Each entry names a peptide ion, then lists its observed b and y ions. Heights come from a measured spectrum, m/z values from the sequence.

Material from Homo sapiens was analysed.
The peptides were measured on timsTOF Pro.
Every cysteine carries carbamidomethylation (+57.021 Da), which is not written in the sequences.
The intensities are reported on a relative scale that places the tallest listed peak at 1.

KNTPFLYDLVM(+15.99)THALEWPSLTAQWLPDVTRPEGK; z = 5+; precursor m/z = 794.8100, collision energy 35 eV
<pre>
* 333.177 <0.68> = y3
* 344.193 <0.66> = b3
* 430.230 <0.54> = y4
* 490.248 <0.36> = b8++
* 499.767 <1.00> = y9++
* 556.309 <0.78> = y10++
* 586.331 <0.57> = y5
* 588.314 <0.19> = b5
* 649.349 <0.63> = y11++
* 701.398 <0.29> = b6
* 713.378 <0.58> = y12++
* 748.896 <0.64> = y13++
* 786.447 <0.40> = y7
* 788.895 <0.37> = b13++
* 799.420 <0.55> = y14++
* 824.414 <0.51> = b14++
* 880.956 <0.28> = b15++
* 899.478 <0.59> = y16++
* 901.474 <0.21> = y8
* 945.477 <0.52> = b16++
* 948.005 <0.80> = y17++
* 979.488 <0.52> = b8
* 998.527 <0.86> = y9
* 1038.517 <0.55> = b17++
* 1092.572 <0.20> = b9
</pre>

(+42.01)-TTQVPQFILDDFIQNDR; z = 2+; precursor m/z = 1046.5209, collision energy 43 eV
<pre>
* 373.172 <1.00> = b3
* 404.189 <0.29> = y3
* 472.240 <0.55> = b4
* 532.247 <0.41> = y4
* 645.331 <0.07> = y5
* 697.352 <0.44> = b6
* 792.400 <0.16> = y6
* 844.420 <0.24> = b7
* 907.427 <0.28> = y7
* 957.504 <0.19> = b8
* 1022.454 <0.28> = y8
* 1070.588 <0.35> = b9
* 1135.538 <0.19> = y9
* 1395.690 <0.40> = y11
* 1620.802 <0.07> = y13
</pre>

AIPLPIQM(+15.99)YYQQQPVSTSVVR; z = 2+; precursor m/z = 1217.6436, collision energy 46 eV
<pre>
* 274.187 <0.52> = y2
* 282.181 <0.89> = b3
* 395.265 <0.48> = b4
* 460.288 <0.60> = y4
* 492.318 <0.73> = b5
* 561.336 <0.12> = y5
* 648.367 <0.55> = y6
* 733.461 <0.52> = b7
* 844.489 <1.00> = y8
* 880.496 <0.10> = b8
* 972.547 <0.54> = y9
* 1100.606 <0.38> = y10
* 1228.664 <0.63> = y11
* 1554.791 <0.27> = y13
</pre>

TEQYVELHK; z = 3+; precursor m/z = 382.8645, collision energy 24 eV
<pre>
* 231.098 <0.55> = b2
* 284.172 <0.40> = y2
* 359.156 <0.36> = b3
* 397.256 <0.80> = y3
* 522.219 <0.29> = b4
* 526.298 <1.00> = y4
* 621.288 <0.42> = b5
* 625.367 <0.64> = y5
* 788.430 <0.48> = y6
</pre>

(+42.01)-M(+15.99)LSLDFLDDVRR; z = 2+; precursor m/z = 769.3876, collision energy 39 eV
<pre>
* 303.137 <0.35> = b2
* 331.220 <0.53> = y2
* 390.169 <0.34> = b3
* 430.288 <0.63> = y3
* 503.253 <0.35> = b4
* 545.315 <1.00> = y4
* 618.280 <0.36> = b5
* 660.342 <0.40> = y5
* 765.349 <0.29> = b6
* 773.426 <0.28> = y6
* 878.433 <0.26> = b7
* 920.495 <0.31> = y7
* 1035.522 <0.28> = y8
* 1235.638 <0.13> = y10
</pre>

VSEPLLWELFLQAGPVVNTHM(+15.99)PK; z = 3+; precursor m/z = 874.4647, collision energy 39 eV
<pre>
* 244.166 <0.58> = y2
* 413.203 <0.52> = b4
* 526.287 <0.41> = b5
* 528.260 <0.56> = y4
* 548.284 <0.97> = y10++
* 583.803 <0.96> = y11++
* 639.371 <0.52> = b6
* 647.832 <0.53> = y12++
* 704.374 <1.00> = y13++
* 743.350 <0.33> = y6
* 777.909 <0.96> = y14++
* 825.451 <0.66> = b7
* 834.451 <0.78> = y15++
* 842.419 <0.64> = y7
* 898.972 <0.78> = y16++
* 954.493 <0.80> = b8
* 992.011 <0.67> = y17++
* 1038.540 <0.25> = y9
* 1048.553 <0.50> = y18++
* 1095.562 <0.55> = y10
* 1105.096 <0.53> = y19++
* 1153.622 <0.51> = y20++
* 1166.599 <0.36> = y11
* 1261.659 <0.11> = y22++
* 1294.657 <0.12> = y12
* 1407.741 <0.26> = y13
* 1667.894 <0.24> = y15
</pre>

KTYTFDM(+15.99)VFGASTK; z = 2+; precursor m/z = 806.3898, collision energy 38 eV
<pre>
* 230.150 <0.86> = b2
* 335.193 <0.68> = y3
* 393.213 <0.78> = b3
* 406.230 <0.46> = y4
* 463.251 <1.00> = y5
* 610.320 <0.48> = y6
* 641.329 <0.33> = b5
* 756.356 <0.35> = b6
* 856.423 <0.33> = y8
* 971.450 <0.96> = y9
* 1002.460 <0.57> = b8
* 1118.519 <0.25> = y10
* 1149.529 <0.26> = b9
* 1206.550 <0.63> = b10
* 1219.566 <0.40> = y11
* 1277.587 <0.30> = b11
* 1364.619 <0.27> = b12
* 1382.630 <0.27> = y12
* 1483.677 <0.75> = y13
</pre>

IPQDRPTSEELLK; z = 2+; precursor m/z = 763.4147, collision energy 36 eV
<pre>
* 211.144 <0.42> = b2
* 260.197 <0.57> = y2
* 373.281 <0.46> = y3
* 454.230 <0.69> = b4
* 502.324 <0.69> = y4
* 610.331 <0.54> = b5
* 707.383 <1.00> = b6
* 718.398 <0.09> = y6
* 808.431 <0.22> = b7
* 916.499 <0.65> = y8
* 1024.506 <0.31> = b9
* 1072.600 <0.18> = y9
* 1153.548 <0.28> = b10
* 1266.632 <0.21> = b11
* 1379.717 <0.20> = b12
</pre>

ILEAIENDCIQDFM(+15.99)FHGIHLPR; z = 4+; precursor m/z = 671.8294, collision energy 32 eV
<pre>
* 272.172 <1.00> = y2
* 356.218 <0.40> = b3
* 385.256 <0.22> = y3
* 427.255 <0.79> = b4
* 522.315 <0.51> = y4
* 540.339 <0.40> = b5
* 562.295 <0.82> = y9++
* 635.399 <0.23> = y5
* 635.829 <0.28> = y10++
* 669.382 <0.24> = b6
* 692.420 <1.00> = y6
* 693.343 <0.62> = y11++
* 757.372 <0.54> = y12++
* 783.425 <0.52> = b7
* 813.914 <0.51> = y13++
* 829.479 <0.47> = y7
* 893.929 <0.93> = y14++
* 898.452 <0.74> = b8
* 951.443 <0.30> = y15++
* 976.548 <0.09> = y8
* 1058.482 <0.21> = b9
* 1072.986 <0.76> = y17++
* 1165.046 <0.29> = y19++
</pre>

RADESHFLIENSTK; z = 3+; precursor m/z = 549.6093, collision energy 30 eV
<pre>
* 248.160 <0.29> = y2
* 335.193 <0.25> = y3
* 343.172 <0.32> = b3
* 348.657 <1.00> = b6++
* 422.191 <0.48> = b7++
* 449.235 <0.37> = y4
* 472.215 <0.28> = b4
* 478.733 <0.29> = b8++
* 535.275 <0.29> = b9++
* 544.790 <0.46> = y9++
* 559.247 <0.80> = b5
* 578.278 <0.11> = y5
* 588.306 <0.25> = y10++
* 599.796 <0.42> = b10++
* 656.818 <0.53> = b11++
* 691.362 <0.28> = y6
* 696.306 <0.19> = b6
* 745.860 <0.43> = y13++
* 804.446 <0.06> = y7
* 843.374 <0.28> = b7
* 951.515 <0.21> = y8
* 956.458 <0.05> = b8
</pre>

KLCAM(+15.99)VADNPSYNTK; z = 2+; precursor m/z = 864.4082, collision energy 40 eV
<pre>
* 242.186 <0.28> = b2
* 248.160 <0.52> = y2
* 362.203 <0.48> = y3
* 402.217 <0.13> = b3
* 473.254 <0.41> = b4
* 525.267 <0.62> = y4
* 612.299 <0.55> = y5
* 620.289 <0.47> = b5
* 709.352 <1.00> = y6
* 719.358 <0.51> = b6
* 790.395 <0.23> = b7
* 823.394 <0.77> = y7
* 905.422 <0.32> = b8
* 938.421 <0.06> = y8
* 1009.458 <0.07> = y9
* 1019.465 <0.17> = b9
* 1108.527 <0.34> = y10
* 1203.550 <0.37> = b11
* 1255.562 <0.06> = y11
* 1366.613 <0.06> = b12
* 1486.630 <0.15> = y13
</pre>

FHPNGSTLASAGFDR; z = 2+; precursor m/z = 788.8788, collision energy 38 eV
<pre>
* 285.135 <1.00> = b2
* 382.187 <0.27> = b3
* 553.252 <0.70> = b5
* 565.273 <0.15> = y5
* 652.305 <0.94> = y6
* 723.342 <0.73> = y7
* 836.426 <0.45> = y8
* 925.453 <0.13> = b9
* 937.474 <0.40> = y9
* 1024.506 <0.72> = y10
* 1081.527 <0.56> = y11
* 1195.570 <0.12> = y12
* 1292.623 <0.56> = y13
</pre>

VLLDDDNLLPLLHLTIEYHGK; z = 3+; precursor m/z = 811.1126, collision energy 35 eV
<pre>
* 213.160 <0.38> = b2
* 326.244 <0.20> = b3
* 341.193 <0.47> = y3
* 441.271 <0.20> = b4
* 504.257 <0.32> = y4
* 549.291 <0.44> = y9++
* 556.298 <0.66> = b5
* 605.833 <0.57> = y10++
* 633.299 <0.41> = y5
* 671.325 <0.47> = b6
* 710.901 <0.90> = y12++
* 736.411 <0.23> = b13++
* 746.383 <0.53> = y6
* 767.443 <0.42> = y13++
* 785.368 <0.45> = b7
* 823.985 <0.39> = y14++
* 843.477 <0.44> = b15++
* 847.431 <0.30> = y7
* 881.007 <0.38> = y15++
* 898.452 <0.59> = b8
* 938.520 <0.42> = y16++
* 960.515 <0.32> = y8
* 996.033 <0.63> = y17++
* 1011.536 <0.44> = b9
* 1053.547 <1.00> = y18++
* 1097.574 <0.14> = y9
* 1110.089 <0.84> = y19++
* 1114.602 <0.07> = b19++
* 1166.631 <0.65> = y20++
* 1210.658 <0.14> = y10
* 1221.672 <0.36> = b11
* 1420.795 <0.58> = y12
* 1533.879 <0.29> = y13
</pre>

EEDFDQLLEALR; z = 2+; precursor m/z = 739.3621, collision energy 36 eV
<pre>
* 288.203 <0.16> = y2
* 359.240 <0.26> = y3
* 374.119 <0.24> = b3
* 488.283 <0.91> = y4
* 521.188 <0.12> = b4
* 601.367 <1.00> = y5
* 636.215 <0.27> = b5
* 714.451 <0.57> = y6
* 764.273 <0.21> = b6
* 842.509 <0.31> = y7
* 877.357 <0.07> = b7
* 957.536 <0.24> = y8
* 990.441 <0.08> = b8
* 1104.605 <0.12> = y9
* 1119.484 <0.04> = b9
* 1190.521 <0.14> = b10
* 1219.632 <0.15> = y10
* 1348.674 <0.16> = y11
</pre>